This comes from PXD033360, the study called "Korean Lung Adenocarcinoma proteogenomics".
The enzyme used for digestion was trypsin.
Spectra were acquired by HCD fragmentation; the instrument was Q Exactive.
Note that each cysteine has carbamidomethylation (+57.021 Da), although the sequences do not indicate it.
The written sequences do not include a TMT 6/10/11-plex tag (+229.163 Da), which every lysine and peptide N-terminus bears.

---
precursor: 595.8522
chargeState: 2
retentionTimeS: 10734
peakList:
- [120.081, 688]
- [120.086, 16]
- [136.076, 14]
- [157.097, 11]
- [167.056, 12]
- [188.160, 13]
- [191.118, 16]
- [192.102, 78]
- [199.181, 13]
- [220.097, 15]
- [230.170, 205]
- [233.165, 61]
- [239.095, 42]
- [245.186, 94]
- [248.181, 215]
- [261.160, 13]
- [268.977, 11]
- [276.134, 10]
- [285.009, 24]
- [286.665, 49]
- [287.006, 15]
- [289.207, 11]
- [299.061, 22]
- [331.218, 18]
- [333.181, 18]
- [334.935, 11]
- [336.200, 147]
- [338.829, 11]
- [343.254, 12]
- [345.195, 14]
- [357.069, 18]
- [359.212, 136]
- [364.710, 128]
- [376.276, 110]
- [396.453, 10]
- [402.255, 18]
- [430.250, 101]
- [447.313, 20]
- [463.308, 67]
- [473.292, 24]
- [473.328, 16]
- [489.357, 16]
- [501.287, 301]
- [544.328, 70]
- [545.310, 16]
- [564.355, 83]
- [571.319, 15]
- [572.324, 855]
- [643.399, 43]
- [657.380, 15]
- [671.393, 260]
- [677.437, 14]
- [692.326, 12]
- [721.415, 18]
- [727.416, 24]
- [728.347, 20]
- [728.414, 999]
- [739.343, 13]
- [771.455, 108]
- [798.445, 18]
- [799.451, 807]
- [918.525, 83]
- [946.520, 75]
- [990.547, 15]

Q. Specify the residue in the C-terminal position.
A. Leucine or isoleucine, symbol L/I.

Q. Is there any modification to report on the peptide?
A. Modifications to report: none.

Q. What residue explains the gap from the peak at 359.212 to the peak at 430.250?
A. Gap 71.038: alanine (A), residue mass 71.037.

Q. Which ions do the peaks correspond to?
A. y2 (245.186); b1 (359.212); b2 (430.250); b3 (501.287); b4 (572.324); b5 (671.393); b6 (728.414); b7 (799.451); b8 (946.520); a1 (331.218); a2 (402.255); a3 (473.292); a4 (544.328); a5 (643.399); a7 (771.455); a8 (918.525); int VG (157.097); int FL-28 (233.165); int FL (261.160); int GAF (276.134); imm(F) (120.081); cleaved tag (230.170)

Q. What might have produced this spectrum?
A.
1) EAAAVGAFLI | confident

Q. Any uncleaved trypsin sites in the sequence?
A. It has none.